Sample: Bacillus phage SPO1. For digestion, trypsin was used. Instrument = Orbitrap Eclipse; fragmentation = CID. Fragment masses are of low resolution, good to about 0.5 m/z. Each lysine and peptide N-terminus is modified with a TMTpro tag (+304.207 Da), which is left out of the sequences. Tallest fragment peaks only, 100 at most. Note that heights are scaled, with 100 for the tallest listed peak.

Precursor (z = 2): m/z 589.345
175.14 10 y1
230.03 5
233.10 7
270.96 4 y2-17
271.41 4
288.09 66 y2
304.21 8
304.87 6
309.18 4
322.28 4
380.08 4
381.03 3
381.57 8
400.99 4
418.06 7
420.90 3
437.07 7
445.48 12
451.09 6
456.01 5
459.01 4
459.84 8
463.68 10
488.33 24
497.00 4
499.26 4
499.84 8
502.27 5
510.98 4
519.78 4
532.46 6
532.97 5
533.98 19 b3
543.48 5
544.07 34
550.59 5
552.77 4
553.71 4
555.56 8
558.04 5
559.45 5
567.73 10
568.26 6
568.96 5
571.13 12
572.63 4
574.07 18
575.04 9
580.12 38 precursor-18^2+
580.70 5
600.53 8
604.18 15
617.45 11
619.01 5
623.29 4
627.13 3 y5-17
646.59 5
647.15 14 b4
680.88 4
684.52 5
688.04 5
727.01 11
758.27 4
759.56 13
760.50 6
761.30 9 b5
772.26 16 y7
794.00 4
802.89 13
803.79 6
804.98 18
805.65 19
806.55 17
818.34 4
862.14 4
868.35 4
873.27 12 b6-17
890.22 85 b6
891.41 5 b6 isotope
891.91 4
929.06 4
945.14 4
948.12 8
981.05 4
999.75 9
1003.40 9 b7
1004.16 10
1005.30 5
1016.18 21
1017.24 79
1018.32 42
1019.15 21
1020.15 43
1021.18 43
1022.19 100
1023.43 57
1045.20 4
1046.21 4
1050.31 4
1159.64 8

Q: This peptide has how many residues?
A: Residue count: 8.

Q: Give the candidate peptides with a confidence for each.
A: TGAINELR (0.95)

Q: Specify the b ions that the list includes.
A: b3, b4, b5, b6 and b7.